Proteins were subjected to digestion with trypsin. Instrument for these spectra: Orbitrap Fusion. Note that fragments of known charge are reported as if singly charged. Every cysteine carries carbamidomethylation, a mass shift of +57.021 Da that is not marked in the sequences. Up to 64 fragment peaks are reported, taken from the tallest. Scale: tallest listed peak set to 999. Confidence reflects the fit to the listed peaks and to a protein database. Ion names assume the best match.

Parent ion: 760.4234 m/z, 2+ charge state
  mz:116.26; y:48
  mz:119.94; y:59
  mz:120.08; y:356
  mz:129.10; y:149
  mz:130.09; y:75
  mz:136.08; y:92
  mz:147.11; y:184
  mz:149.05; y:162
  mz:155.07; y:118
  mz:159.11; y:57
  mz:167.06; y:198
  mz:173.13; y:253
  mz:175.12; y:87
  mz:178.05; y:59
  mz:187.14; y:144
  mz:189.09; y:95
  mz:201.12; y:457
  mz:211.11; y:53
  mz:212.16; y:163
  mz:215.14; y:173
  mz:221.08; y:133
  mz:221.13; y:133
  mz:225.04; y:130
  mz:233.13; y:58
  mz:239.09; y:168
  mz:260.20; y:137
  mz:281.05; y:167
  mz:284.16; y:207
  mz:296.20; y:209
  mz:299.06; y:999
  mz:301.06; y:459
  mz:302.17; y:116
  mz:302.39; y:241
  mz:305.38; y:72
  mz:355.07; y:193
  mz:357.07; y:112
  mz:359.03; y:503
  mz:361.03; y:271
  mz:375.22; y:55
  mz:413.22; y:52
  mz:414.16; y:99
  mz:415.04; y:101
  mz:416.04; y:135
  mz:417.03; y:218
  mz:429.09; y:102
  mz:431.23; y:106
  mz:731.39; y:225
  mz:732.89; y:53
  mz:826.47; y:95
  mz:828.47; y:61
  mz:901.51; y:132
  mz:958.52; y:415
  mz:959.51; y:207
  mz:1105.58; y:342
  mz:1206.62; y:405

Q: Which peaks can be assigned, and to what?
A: 147.11: y(1) +K | 260.20: y(2) +I | 375.22: y(3) +D | 731.39: y(6) +NLE | 901.51: y(8) +GI | 958.52: y(9) +G | 1105.58: y(10) +F | 1206.62: y(11) +T | 201.12: b(2) +IS | 129.10: y(1)-H2O | 130.09: y(1)-NH3 | 826.47: y(7)-H2O | 296.20: b(3)-H2O | 173.13: a(2) | 284.16: internal-SIT-H2O | 302.17: internal-SIT | 120.08: F immonium

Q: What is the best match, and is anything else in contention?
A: ISITFGGINLEDIK
Probability correct: 99%
Other possibilities: none close